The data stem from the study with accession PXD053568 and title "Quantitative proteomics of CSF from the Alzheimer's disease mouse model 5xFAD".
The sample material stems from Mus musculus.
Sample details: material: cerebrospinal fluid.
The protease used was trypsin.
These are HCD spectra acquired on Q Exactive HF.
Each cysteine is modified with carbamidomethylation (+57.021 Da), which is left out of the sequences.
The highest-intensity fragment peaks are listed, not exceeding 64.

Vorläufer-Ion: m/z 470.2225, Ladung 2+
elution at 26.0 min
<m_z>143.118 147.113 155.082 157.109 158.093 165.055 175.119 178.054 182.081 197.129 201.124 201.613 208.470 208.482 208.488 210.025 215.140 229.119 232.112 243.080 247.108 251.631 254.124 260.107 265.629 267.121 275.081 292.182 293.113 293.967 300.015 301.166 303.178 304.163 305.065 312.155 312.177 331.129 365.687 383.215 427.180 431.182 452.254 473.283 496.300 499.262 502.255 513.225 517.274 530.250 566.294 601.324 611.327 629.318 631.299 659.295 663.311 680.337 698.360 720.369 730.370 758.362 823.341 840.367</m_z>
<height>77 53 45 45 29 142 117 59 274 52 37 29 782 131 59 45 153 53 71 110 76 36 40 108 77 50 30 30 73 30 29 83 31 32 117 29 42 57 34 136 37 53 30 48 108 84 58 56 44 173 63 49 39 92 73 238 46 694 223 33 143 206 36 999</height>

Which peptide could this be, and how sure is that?
VCNRVEY (very high, 99%)

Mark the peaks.
182.081 y1
201.124 internal VE-CO
229.119 internal VE
232.112 a2
260.107 b2
265.629 b4++
275.081 internal CN
293.113 y2-H2O
431.182 internal CNR
499.262 internal NRVE
502.255 a4
513.225 b4-NH3
530.250 b4
566.294 y4
601.324 a5
629.318 b5
663.311 y5-NH3
680.337 y5
730.370 a6
758.362 b6
823.341 y6-NH3
840.367 y6